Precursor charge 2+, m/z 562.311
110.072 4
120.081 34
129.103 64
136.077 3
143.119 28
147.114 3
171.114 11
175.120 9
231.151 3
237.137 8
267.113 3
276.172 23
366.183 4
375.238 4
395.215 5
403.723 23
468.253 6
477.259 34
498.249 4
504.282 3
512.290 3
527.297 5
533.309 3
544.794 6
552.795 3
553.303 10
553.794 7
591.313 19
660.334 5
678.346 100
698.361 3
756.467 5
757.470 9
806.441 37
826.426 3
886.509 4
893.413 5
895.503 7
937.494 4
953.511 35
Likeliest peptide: GIFKSSEVTR
Conf.: 99%
Competing matches: none
Calculated mass: 1122.6033 Da | Matched intensity: 72% | Bond coverage: 7 of 9 | From protein: GTP cyclohydrolase 1 (folE, A0A8S0WFR2) | Residues: 167-176 | Protein's organism: Acididesulfobacillus acetoxydans | Observed mass: 1122.607 Da | Order taken from the database: G1-I2, V8-T9
Peak labels: {"y1": 175.120, "y3": 375.238, "y4": 504.282, "y5": 591.313, "y6": 678.346, "y7": 806.441, "y7++": 403.723, "y8": 953.511, "y8++": 477.259, "b2": 171.114, "b5": 533.309, "y6-H2O": 660.334, "y7-NH3++": 395.215, "y8-H2O++": 468.253, "a2": 143.119, "p-H2O++": 553.303, "p-NH3++": 553.794, "int. FK": 276.172, "imm. F": 120.081}

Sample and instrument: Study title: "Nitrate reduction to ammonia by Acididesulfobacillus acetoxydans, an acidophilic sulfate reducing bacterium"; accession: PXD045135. This sample is of Acididesulfobacillus acetoxydans origin. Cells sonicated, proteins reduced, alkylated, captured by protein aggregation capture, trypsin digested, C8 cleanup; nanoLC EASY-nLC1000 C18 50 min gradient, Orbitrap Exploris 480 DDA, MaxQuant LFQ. Enzyme: trypsin. MS2 spectra: HCD, acquired on Orbitrap Exploris 480.